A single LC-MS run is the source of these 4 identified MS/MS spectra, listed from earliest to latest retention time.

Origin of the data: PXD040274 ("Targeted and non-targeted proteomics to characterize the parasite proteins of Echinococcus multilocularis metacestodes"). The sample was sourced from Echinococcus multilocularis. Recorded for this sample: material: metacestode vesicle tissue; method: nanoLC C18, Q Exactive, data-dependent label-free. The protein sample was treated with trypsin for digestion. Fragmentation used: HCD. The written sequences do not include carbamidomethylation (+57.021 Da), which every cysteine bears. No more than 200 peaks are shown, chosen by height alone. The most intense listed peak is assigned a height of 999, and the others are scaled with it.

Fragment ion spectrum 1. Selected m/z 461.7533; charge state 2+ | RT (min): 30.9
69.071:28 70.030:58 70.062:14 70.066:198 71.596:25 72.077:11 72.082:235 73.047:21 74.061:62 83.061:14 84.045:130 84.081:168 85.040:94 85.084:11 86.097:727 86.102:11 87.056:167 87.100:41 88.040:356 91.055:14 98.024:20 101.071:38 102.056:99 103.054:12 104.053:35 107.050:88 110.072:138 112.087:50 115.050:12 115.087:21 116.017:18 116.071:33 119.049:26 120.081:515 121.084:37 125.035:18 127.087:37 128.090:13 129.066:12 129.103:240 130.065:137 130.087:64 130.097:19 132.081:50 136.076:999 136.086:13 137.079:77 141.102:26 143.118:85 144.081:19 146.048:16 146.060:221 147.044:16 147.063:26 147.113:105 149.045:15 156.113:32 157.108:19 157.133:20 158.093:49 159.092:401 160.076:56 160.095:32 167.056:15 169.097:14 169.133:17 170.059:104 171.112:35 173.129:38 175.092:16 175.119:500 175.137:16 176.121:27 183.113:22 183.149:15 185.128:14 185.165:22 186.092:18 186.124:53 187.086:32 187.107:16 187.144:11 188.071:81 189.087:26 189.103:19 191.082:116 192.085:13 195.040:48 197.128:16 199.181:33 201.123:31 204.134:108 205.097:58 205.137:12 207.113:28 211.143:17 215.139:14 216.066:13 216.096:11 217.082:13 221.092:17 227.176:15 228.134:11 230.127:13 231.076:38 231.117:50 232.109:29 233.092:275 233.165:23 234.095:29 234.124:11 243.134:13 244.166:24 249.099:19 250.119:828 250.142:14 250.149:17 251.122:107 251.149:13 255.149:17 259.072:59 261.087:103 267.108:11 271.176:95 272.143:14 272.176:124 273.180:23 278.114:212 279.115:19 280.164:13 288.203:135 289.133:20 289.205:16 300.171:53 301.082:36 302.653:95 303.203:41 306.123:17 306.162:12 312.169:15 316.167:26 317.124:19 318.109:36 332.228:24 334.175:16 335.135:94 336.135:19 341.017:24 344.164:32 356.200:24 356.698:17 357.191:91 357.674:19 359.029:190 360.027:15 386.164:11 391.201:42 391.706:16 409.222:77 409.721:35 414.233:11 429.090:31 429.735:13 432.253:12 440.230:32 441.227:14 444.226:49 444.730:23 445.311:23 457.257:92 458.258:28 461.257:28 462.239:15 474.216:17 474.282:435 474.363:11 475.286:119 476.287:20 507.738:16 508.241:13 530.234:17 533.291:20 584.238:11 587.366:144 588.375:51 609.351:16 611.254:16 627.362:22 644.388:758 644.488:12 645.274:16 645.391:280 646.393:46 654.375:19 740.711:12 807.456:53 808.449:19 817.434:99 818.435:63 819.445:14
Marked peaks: 86.097 imm L/I, 87.056 a1+, 87.100 imm L/I iso1, 112.087 imm R-NH3, 136.076 imm Y, 137.079 imm Y iso1, 143.118 internal GI-CO, 157.108 y1-H2O+, 158.093 y1-NH3+, 159.092 imm W, 160.095 imm W iso1, 171.112 internal GI, 175.119 y1+, 176.121 y1+ iso1, 221.092 internal YG, 250.119 a2+, 251.122 a2+ iso1, 261.087 b2-NH3+, 271.176 y2-NH3+, 272.176 internal IW-CO, 273.180 internal IW-CO iso1, 278.114 b2+, 279.115 b2+ iso1, 288.203 y2+, 289.205 y2+ iso1, 300.171 internal IW, 317.124 b3-H2O+, 318.109 b3-NH3+, 334.175 internal YGI, 335.135 b3+, 336.135 b3+ iso1, 357.191 internal GIW, 457.257 y3-NH3+, 458.258 y3-NH3+ iso1, 474.282 y3+, 475.286 y3+ iso1, 476.287 y3+ iso2, 587.366 y4+, 588.375 y4+ iso1, 627.362 y5-NH3+, 644.388 y5+, 645.391 y5+ iso1, 646.393 y5+ iso2, 807.456 y6+
Best match: NYGIWIR isolated at M+1 (99%)

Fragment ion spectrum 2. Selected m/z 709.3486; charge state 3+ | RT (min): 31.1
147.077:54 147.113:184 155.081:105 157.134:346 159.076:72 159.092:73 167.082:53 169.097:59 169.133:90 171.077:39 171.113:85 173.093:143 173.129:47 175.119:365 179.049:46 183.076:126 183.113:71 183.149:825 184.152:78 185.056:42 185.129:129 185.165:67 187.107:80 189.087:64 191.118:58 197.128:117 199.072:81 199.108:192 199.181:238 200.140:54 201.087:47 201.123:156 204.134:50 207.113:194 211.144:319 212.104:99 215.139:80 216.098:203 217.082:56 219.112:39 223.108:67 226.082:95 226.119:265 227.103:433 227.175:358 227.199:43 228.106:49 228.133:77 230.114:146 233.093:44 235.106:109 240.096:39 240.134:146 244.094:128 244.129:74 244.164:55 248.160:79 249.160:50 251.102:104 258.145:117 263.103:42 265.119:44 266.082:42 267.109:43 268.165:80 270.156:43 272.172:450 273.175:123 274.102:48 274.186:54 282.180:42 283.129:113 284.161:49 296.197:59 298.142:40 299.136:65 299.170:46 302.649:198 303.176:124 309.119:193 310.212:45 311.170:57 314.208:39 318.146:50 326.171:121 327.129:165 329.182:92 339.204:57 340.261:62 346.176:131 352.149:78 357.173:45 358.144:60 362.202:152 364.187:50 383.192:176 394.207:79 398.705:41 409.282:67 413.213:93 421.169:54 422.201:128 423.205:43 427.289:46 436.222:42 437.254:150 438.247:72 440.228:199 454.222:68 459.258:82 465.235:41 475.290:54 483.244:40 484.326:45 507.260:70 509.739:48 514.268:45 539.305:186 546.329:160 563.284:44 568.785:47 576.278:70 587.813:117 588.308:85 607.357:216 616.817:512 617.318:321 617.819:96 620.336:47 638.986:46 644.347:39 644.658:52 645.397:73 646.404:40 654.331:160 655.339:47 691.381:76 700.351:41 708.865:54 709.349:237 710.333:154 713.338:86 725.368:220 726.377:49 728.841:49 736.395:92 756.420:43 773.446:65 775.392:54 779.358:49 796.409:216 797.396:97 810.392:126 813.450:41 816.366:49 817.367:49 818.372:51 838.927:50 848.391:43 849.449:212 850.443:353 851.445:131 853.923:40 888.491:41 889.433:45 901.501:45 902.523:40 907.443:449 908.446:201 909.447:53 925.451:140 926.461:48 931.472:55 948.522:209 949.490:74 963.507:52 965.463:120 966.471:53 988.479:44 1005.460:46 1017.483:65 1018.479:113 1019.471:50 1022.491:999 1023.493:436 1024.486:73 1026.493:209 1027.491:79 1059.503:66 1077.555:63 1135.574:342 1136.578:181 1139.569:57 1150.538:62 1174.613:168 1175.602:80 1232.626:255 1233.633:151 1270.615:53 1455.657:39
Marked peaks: 147.113 y1+, 173.093 a2+, 183.076 b2-H2O+, 201.087 b2+, 207.113 y3++, 230.114 a3+, 240.096 b3-H2O+, 258.145 y2-H2O+, 327.129 b4-H2O+, 357.173 y5++, 413.213 y3+, 454.222 y7++, 509.739 y8-NH3++, 576.278 y4+, 713.338 y5+, 775.392 b15++, 810.392 y6+, 889.433 y7-H2O+, 907.443 y7+, 908.446 y7+ iso1, 909.447 y7+ iso2, 925.451 b17++, 1017.483 y8-H2O+, 1018.479 y8-NH3+, 1150.538 y9+, 1455.657 y12+
Best match: EAGSLIVSAFDQPPHYHEK isolated at M+1 (90%)

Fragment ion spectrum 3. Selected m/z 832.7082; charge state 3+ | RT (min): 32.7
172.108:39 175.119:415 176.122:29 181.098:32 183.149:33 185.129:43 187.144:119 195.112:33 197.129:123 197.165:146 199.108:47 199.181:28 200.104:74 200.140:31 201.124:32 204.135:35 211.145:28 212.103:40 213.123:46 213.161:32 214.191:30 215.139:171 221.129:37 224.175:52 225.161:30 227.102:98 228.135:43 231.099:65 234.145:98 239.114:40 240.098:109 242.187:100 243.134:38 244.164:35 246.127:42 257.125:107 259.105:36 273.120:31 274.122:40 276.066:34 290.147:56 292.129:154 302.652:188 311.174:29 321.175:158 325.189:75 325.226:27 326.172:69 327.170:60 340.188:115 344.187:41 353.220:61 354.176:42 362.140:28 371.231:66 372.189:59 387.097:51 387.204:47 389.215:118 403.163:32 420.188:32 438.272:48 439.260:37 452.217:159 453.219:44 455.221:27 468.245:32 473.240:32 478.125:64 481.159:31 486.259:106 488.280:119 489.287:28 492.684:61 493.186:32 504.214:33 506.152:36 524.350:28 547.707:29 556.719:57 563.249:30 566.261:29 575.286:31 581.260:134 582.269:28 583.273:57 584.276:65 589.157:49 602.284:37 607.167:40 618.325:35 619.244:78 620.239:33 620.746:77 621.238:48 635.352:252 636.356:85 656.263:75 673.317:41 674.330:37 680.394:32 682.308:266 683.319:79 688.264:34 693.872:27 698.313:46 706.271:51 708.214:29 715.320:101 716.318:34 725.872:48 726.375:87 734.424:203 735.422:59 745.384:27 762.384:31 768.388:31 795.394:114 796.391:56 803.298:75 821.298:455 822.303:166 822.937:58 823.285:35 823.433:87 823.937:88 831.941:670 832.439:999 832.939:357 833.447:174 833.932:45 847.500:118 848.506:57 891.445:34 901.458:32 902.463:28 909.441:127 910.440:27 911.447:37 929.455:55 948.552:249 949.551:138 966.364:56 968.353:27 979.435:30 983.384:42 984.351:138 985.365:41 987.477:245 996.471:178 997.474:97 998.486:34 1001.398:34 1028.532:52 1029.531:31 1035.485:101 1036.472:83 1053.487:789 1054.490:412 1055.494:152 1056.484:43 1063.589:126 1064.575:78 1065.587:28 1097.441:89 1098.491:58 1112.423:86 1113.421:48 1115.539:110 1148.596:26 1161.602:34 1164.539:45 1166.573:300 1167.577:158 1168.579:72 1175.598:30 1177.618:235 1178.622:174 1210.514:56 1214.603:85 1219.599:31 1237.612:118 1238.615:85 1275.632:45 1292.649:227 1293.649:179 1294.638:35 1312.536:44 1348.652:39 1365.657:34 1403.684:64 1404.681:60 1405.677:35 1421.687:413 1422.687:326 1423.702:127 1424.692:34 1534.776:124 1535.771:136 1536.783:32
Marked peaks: 187.144 a2+, 197.129 b2-H2O+, 215.139 b2+, 234.145 y2+, 321.175 y3+, 326.172 b3-H2O+, 344.187 b3+, 504.214 b4+, 583.273 y11-NH3++, 619.244 b5+, 688.264 b6-H2O+, 698.313 y6+, 706.271 b6+, 803.298 b7-H2O+, 821.298 b7+, 822.303 b7+ iso1, 966.364 b8-H2O+, 984.351 b8+, 1112.423 b9+, 1113.421 b9+ iso1, 1164.539 y11-H2O+
Best match: ITECDSDYQQAIGSNLTEM[Oxidation]SSK isolated at M+3 (85%)

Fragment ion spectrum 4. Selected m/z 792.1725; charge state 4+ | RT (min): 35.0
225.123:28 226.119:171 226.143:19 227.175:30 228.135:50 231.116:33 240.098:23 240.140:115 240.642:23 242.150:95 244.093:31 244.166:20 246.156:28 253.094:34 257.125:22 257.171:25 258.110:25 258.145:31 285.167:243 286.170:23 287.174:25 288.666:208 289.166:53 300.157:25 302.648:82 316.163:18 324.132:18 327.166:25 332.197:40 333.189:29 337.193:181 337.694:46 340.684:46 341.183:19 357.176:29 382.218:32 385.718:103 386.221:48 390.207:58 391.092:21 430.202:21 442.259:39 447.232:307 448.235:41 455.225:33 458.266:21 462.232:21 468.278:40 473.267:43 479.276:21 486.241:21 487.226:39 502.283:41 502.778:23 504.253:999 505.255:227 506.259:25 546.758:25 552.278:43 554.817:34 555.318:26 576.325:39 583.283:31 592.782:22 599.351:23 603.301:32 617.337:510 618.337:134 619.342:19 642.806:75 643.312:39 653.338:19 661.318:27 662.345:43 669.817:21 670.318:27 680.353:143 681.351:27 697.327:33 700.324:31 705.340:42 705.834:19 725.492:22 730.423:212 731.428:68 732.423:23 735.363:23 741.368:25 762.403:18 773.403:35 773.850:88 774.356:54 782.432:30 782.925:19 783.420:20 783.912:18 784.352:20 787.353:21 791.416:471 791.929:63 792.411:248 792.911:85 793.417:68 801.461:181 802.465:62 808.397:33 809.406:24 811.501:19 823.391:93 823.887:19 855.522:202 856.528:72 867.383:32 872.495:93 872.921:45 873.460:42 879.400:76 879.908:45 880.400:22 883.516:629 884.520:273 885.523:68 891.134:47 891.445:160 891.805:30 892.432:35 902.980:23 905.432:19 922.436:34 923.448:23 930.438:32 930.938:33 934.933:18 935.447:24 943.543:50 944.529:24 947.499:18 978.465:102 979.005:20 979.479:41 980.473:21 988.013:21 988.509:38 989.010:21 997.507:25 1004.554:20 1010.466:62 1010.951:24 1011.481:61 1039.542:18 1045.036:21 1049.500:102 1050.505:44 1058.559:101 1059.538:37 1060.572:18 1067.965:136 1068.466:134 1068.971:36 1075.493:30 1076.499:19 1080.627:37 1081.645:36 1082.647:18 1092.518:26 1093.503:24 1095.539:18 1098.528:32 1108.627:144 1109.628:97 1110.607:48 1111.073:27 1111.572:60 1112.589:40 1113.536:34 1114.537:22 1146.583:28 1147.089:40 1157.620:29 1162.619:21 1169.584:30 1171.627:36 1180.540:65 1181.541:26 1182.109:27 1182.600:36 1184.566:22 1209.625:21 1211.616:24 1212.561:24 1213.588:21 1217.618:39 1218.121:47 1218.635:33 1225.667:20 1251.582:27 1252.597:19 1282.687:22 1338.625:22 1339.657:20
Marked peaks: 226.119 internal QP, 227.175 internal LI, 228.135 internal IGG, 240.140 b4++, 240.642 b4++ iso1, 246.156 y2+, 257.125 internal QQ, 257.171 a2+, 258.110 internal DAA, 285.167 b2+, 286.170 b2+ iso1, 288.666 b5++, 289.166 b5++ iso1, 300.157 internal IDA, 316.163 y3-NH3+, 327.166 internal QPT, 333.189 y3+, 337.193 b6++, 337.694 b6++ iso1, 382.218 b3+, 385.718 b7++, 386.221 b7++ iso1, 390.207 y4+, 430.202 y5-NH3+, 442.259 b8++, 447.232 y5+, 448.235 y5+ iso1, 455.225 internal QPTQ, 479.276 b4+, 486.241 y6-H2O+, 487.226 y6-NH3+, 504.253 y6+, 505.255 y6+ iso1, 506.259 y6+ iso2, 552.278 internal PQPTQ, 554.817 b10++, 555.318 b10++ iso1, 576.325 b5+, 583.283 internal PTQQQ, 599.351 internal PPPPPL, 617.337 y7+, 618.337 y7+ iso1, 619.342 y7+ iso2, 697.327 internal PTQQQN, 730.423 y8+, 731.428 y8+ iso1, 801.461 y9+, 802.465 y9+ iso1, 855.522 a8+, 856.528 a8+ iso1, 872.495 y10+, 883.516 b8+, 884.520 b8+ iso1, 885.523 b8+ iso2, 902.980 b16++, 988.013 b18-H2O++, 988.509 b18-NH3++, 989.010 b18-NH3++ iso1, 1045.036 b19-NH3++, 1058.559 y12+, 1080.627 a10+, 1108.627 b10+, 1109.628 b10+ iso1, 1111.073 b20++, 1111.572 b20++ iso1, 1146.583 b21++, 1147.089 b21++ iso1, 1182.109 b22++, 1217.618 b23++, 1218.121 b23++ iso1
Best match: RQPPPPPLPQPTQQQNSTIDAAALIGGGSAR isolated at M+2 (98%)